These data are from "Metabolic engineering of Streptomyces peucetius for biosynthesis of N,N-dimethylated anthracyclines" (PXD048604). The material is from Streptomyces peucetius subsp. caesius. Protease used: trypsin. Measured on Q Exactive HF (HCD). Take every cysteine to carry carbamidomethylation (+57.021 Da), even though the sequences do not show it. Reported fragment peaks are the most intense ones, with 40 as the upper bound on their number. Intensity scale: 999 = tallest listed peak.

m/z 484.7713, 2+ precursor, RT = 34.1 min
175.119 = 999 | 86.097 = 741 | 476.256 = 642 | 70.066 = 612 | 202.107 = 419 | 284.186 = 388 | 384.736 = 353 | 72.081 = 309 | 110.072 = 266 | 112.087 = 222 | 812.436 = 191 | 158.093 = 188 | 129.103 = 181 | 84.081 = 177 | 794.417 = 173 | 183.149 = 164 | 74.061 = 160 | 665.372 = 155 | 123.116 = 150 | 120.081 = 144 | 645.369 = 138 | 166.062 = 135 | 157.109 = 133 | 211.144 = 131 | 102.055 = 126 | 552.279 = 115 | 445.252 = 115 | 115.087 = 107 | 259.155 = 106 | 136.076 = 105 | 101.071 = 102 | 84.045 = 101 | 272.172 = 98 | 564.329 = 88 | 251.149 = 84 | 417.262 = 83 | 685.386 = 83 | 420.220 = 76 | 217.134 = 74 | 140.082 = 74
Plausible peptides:
1. RFIFTER	near certain, 99%
Modifications: none
Theoretical neutral mass: 967.5240 Da
Explained intensity: 49%
Species: Streptomyces peucetius
Neutral mass: 967.528 Da
Fragment assignments: 175.119: y1, 552.279: y4, 812.436: y6, 417.262: b3, 564.329: b4, 665.372: b5, 794.417: b6, 157.109: y1-H2O, 158.093: y1-NH3, 476.256: p-NH3++, 74.061: imm. T, 84.045: imm. E-H2O, 86.097: imm. L/I, 102.055: imm. E, 112.087: imm. R-NH3, 120.081: imm. F